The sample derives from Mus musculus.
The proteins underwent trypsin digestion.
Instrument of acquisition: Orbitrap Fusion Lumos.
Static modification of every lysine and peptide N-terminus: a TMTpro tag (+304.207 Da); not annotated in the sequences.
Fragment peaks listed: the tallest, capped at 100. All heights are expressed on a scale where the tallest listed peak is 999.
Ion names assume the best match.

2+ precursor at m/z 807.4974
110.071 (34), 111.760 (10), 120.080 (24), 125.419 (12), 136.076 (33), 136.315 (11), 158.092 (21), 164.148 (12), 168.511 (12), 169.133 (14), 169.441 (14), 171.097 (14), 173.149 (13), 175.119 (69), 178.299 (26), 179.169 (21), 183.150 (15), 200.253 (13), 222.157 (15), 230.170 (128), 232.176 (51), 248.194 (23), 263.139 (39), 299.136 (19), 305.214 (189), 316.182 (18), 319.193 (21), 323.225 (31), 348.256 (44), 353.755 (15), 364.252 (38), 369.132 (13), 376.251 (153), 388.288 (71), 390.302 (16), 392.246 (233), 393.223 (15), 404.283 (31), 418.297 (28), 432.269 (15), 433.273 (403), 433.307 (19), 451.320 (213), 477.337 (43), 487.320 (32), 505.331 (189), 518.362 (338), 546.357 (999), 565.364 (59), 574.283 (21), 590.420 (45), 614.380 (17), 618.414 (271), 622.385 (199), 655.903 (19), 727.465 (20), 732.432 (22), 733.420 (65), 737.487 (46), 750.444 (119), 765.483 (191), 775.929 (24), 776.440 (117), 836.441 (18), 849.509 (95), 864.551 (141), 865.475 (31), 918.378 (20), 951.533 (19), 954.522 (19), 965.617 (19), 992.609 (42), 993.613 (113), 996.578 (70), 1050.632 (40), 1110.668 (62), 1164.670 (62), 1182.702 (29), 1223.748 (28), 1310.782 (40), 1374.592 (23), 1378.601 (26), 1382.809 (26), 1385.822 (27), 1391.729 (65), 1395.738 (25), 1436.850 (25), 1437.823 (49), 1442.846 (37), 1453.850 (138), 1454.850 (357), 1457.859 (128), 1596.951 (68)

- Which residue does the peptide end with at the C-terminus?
  Lysine, K.

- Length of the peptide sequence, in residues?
  Length: 9 residues.

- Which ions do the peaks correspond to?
  y1+ +K 451.320 | y2+ +N 565.364 | y3+ +G 622.385 | y4+ +Q 750.444 | y5+ +V 849.509 | y6+ +F 996.578 | b1+ +S 392.246 | b2+ +L 505.331 | b3+ +L 618.414 | b4+ +F 765.483 | b5+ +V 864.551 | b6+ +Q 992.609 | y1-H2O+ 433.307 | y4-H2O+ 732.432 | y4-NH3+ 733.420 | b2-H2O+ 487.320 | a1+ 364.252 | a2+ 477.337 | a3+ 590.420 | a4+ 737.487 | imm F 120.080 | cleaved tag 305.214

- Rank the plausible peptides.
  * SLLFVQGNK - 0.99